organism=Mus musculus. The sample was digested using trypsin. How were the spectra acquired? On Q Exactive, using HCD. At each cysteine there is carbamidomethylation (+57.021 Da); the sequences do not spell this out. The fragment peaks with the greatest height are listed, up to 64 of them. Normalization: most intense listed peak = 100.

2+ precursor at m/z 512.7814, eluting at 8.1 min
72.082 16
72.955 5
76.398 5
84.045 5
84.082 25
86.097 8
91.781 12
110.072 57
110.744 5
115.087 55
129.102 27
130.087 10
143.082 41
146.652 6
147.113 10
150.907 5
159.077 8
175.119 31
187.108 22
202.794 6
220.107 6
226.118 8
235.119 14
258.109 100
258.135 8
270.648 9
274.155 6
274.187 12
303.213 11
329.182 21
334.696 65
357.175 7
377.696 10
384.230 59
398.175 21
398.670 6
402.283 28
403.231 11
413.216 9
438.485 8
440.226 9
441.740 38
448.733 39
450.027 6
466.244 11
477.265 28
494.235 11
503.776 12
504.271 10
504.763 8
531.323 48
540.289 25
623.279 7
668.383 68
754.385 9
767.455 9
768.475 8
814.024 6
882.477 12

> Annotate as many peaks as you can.
| m/z | ion |
|---|---|
| 147.11 | y1 |
| 303.21 | y2 |
| 402.28 | y3 |
| 531.32 | y4 |
| 668.38 | y5 |
| 334.70 | y5++ |
| 767.46 | y6 |
| 384.23 | y6++ |
| 882.48 | y7 |
| 441.74 | y7++ |
| 477.27 | y8++ |
| 143.08 | b2 |
| 258.11 | b3 |
| 357.18 | b4 |
| 494.24 | b5 |
| 623.28 | b6 |
| 129.10 | y1-H2O |
| 130.09 | y1-NH3 |
| 115.09 | a2 |
| 329.18 | a4 |
| 466.24 | a5 |
| 503.78 | p-H2O++ |
| 504.27 | p-NH3++ |
| 72.08 | V immonium |
| 84.05 | E-H2O immonium |
| 84.08 | K-NH3 immonium |
| 110.07 | H immonium |

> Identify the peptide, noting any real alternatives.
AADVHEVRK, very strong

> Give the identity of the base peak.
Ion b3 is the peak at m/z 258.109: the first 3 residues (AAD), charge 1+.

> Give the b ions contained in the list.
b2, b3, b4, b5 and b6.